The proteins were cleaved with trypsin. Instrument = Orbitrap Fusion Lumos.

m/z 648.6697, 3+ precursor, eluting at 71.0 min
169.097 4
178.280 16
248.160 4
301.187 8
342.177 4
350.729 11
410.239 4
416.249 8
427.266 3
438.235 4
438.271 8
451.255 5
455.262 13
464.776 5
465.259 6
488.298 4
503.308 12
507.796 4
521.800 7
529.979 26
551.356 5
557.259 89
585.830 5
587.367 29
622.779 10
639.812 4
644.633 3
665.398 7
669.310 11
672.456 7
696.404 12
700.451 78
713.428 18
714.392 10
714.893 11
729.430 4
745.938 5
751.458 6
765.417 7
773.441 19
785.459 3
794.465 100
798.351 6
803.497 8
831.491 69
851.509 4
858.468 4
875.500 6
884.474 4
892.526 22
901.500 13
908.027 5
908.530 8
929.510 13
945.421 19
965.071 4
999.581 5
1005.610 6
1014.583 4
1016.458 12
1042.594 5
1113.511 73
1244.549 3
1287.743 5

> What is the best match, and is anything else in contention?
1. RFLAVLMPAFEYEETK [very high]

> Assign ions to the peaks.
557.259 is y9(2+) | 700.451 is b6 | 1113.511 is y9 | 831.491 is b7 | 587.367 is b5 | 945.421 is y7 | 1016.458 is y8 | 350.729 is b6(2+) | 669.310 is y5 | 622.779 is y10(2+) | 803.497 is a7 | 416.249 is b7(2+) | 672.456 is a6 | 798.351 is y6 | 999.581 is b9 | 464.776 is b8(2+) | 488.298 is b4 | 169.097 is internal PA | 248.160 is y2 | 1244.549 is y10

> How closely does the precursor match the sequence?
The theoretical value, m/z 648.6694, yields a relative error of +0.5 ppm.

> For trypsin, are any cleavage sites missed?
After R1; 1 in total.